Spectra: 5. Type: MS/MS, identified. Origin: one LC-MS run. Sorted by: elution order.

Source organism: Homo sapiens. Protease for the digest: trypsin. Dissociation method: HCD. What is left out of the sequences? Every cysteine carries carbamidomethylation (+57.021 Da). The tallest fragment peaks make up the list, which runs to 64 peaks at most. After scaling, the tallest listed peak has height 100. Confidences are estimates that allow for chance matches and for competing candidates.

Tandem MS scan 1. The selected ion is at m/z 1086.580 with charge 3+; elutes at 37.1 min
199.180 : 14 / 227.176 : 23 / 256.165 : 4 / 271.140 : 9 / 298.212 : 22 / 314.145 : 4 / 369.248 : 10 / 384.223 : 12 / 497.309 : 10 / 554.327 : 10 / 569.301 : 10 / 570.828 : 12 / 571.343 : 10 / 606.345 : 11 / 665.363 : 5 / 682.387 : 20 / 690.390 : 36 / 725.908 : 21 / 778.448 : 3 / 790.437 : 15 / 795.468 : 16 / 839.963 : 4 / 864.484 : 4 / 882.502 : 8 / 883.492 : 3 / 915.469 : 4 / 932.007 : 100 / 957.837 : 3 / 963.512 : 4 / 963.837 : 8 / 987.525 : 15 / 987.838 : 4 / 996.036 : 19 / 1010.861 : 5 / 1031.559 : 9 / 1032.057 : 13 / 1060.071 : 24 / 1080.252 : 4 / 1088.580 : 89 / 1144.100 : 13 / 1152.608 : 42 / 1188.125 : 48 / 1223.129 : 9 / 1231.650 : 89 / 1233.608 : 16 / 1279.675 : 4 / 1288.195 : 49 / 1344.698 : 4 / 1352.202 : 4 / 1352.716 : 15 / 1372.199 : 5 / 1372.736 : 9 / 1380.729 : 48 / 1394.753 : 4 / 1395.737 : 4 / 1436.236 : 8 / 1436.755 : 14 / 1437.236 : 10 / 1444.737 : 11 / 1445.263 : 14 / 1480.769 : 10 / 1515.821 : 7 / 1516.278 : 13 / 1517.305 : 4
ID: ILAAQGQLSAQGGAQPSVEAPAAPRPTATQLTR at M+1 (90%)
Theoretical neutral mass: 3255.7324 Da | From protein: Mitochondrial glutamate carrier 1 (SLC25A22, Q9H936)
Identified fragments:
199.180	a2
227.176	b2
256.165	int LAA
271.140	int AAQ
298.212	b3
314.145	int QGQ
369.248	b4
384.223	int LAAQ
497.309	b5
554.327	b6
570.828	y10++
606.345	y11++
665.363	b7-NH3
682.387	b7
690.390	y13++
725.908	y14++
778.448	b8-NH3
790.437	y7
795.468	b8
839.963	y16++
864.484	b9-H2O
882.502	b9
883.492	y17++
932.007	y18++
987.525	y19-NH3++
996.036	y19++
1010.861	y31+++
1031.559	y20++
1032.057	y20++ M+1
1060.071	y21++
1080.252	p-H2O+++
1088.580	y22++
1144.100	y23-NH3++
1152.608	y23++
1188.125	y24++
1223.129	y25-NH3++
1231.650	y25++
1279.675	y26-NH3++
1288.195	y26++
1352.202	y27++
1372.199	y28-NH3++
1380.729	y28++
1394.753	b15
1436.236	y29-NH3++
1444.737	y29++

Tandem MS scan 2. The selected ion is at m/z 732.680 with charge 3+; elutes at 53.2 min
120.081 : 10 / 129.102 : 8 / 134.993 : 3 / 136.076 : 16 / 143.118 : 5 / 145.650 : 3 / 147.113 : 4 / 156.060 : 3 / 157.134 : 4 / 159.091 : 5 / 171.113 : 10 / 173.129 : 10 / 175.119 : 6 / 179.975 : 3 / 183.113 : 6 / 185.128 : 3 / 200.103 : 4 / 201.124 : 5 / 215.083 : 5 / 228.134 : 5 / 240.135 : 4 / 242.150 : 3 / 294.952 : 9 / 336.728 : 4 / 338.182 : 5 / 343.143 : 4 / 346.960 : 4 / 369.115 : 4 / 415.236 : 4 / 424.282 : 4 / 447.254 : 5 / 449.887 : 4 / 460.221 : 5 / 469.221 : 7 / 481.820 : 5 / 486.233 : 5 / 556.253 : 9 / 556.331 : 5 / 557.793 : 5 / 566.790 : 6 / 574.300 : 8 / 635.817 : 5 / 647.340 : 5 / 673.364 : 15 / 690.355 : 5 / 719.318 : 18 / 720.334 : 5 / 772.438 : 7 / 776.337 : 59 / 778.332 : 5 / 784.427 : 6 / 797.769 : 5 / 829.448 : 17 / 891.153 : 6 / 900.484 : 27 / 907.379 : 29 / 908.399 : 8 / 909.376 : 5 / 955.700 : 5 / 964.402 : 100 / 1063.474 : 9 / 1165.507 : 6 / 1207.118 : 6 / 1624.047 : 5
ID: VAAQGFVVGAMTVGMGYSMYR at M+1 (90%)
Theoretical neutral mass: 2194.0373 Da | From protein: HIG1 domain family member 1A, mitochondrial (HIGD1A, Q9Y241)
Identified fragments:
120.081	imm. F
136.076	imm. Y
143.118	a2
171.113	b2
173.129	int TV-CO
175.119	y1
183.113	int TV-H2O
200.103	int AQ
201.124	int TV
228.134	int VGA
242.150	b3
338.182	y2
469.221	y3
556.253	y4
574.300	b6
673.364	b7
719.318	y5
772.438	b8
776.337	y6
829.448	b9
900.484	b10
907.379	y7
964.402	y8
1063.474	y9

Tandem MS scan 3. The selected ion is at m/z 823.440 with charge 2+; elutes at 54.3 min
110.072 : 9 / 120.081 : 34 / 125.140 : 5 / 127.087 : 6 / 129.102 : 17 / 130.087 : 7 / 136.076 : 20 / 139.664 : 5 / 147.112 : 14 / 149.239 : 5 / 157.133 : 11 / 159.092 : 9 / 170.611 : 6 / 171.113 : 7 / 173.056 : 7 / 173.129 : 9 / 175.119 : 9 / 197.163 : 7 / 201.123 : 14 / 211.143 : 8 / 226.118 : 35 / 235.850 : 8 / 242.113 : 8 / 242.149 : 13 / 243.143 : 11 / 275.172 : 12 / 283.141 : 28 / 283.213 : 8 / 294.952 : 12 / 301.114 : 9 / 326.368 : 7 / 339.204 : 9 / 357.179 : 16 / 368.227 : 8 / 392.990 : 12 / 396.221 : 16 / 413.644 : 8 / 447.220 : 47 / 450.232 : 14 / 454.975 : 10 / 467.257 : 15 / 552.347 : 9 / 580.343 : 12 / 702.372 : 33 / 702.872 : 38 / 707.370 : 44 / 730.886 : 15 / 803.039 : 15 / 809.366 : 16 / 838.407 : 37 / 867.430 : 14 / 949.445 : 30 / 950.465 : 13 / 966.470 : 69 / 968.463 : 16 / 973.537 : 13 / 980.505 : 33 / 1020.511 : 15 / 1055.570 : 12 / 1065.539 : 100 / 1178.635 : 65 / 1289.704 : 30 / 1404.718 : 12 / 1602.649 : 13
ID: LAGPQLVQMFIGDGAK at M+1 (90%)
Theoretical neutral mass: 1643.8705 Da | From protein: 26S proteasome regulatory subunit 6A (PSMC3, P17980)
Identified fragments:
120.081	imm. F
129.102	y1-H2O
130.087	y1-NH3
147.112	y1
157.133	a2
171.113	int IG
173.056	int GD
201.123	y2-NH3
226.118	int PQ
242.149	b3
275.172	y3
283.141	int GPQ
301.114	int GDGA
339.204	b4
396.221	int GPQL
447.220	y5
450.232	b5-NH3
467.257	b5
552.347	a6
580.343	b6
702.372	y13++
702.872	y13++ M+1
707.370	y7
730.886	y14++
838.407	y8
949.445	y9-NH3
966.470	y9
1065.539	y10
1178.635	y11

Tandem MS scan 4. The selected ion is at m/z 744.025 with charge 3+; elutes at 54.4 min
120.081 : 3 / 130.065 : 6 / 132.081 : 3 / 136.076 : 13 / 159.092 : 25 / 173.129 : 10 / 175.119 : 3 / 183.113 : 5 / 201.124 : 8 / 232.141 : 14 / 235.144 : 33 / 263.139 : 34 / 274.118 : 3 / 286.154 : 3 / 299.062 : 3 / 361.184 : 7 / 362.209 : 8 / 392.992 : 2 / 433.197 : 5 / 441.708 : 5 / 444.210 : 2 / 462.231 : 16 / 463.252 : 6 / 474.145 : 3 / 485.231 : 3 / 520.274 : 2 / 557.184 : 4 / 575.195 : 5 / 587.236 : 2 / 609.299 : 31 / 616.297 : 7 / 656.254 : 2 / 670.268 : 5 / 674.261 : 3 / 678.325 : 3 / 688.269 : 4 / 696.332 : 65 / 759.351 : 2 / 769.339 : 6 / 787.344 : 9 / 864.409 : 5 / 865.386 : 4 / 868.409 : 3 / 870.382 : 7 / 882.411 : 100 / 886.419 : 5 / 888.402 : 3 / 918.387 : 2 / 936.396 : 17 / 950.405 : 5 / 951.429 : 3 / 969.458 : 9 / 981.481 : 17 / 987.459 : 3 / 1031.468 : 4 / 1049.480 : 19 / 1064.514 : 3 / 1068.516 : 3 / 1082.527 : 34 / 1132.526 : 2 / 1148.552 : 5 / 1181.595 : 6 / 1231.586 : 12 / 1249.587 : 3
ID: YVVTGGEDDLVTVWSFTEGR (99%)
Theoretical neutral mass: 2229.0590 Da | From protein: Dystrophia myotonica WD repeat-containing protein (DMWD, Q09019)
Identified fragments:
120.081	imm. F
136.076	imm. Y
159.092	imm. W
173.129	int VT-CO
175.119	y1
183.113	int VT-H2O
201.124	int VT
232.141	y2
235.144	a2
263.139	b2
274.118	int WS
286.154	int VW
361.184	y3
362.209	b3
433.197	y7-NH3++
441.708	y7++
462.231	y4
463.252	b4
520.274	b5
609.299	y5
678.325	y6-H2O
696.332	y6
864.409	y7-H2O
865.386	y7-NH3
882.411	y7
918.387	b9-H2O
936.396	b9
981.481	y8
1031.468	b10-H2O
1049.480	b10
1064.514	y9-H2O
1082.527	y9
1148.552	b11
1181.595	y10
1231.586	b12-H2O
1249.587	b12

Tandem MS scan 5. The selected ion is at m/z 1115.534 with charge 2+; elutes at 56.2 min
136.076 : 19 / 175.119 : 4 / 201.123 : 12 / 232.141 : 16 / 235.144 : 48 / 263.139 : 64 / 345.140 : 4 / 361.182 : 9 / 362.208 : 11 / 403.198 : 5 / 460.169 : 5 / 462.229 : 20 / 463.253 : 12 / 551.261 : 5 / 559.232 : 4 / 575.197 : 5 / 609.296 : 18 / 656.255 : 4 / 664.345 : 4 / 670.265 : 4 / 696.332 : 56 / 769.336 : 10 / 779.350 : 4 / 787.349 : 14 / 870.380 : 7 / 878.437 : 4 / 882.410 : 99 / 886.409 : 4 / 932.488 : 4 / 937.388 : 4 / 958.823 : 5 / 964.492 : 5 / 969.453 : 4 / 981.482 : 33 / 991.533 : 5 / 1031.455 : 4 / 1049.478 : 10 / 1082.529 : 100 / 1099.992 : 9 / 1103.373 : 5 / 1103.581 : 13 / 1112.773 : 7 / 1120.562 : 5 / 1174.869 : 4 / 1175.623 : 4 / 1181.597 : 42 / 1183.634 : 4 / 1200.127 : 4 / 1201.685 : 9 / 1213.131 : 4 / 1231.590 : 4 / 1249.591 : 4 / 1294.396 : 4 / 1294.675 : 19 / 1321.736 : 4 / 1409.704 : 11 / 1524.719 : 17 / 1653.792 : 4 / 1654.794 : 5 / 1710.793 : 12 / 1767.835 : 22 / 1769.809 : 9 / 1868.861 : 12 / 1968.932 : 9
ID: YVVTGGEDDLVTVWSFTEGR (99%)
Theoretical neutral mass: 2229.0590 Da | From protein: Dystrophia myotonica WD repeat-containing protein (DMWD, Q09019)
Identified fragments:
136.076	imm. Y
175.119	y1
201.123	int VT
232.141	y2
235.144	a2
263.139	b2
345.140	int TGGE
361.182	y3
362.208	b3
462.229	y4
463.253	b4
609.296	y5
696.332	y6
882.410	y7
981.482	y8
1031.455	b10-H2O
1049.478	b10
1082.529	y9
1181.597	y10
1231.590	b12-H2O
1249.591	b12
1294.675	y11
1409.704	y12
1524.719	y13
1653.792	y14
1654.794	y14 M+1
1710.793	y15
1767.835	y16
1868.861	y17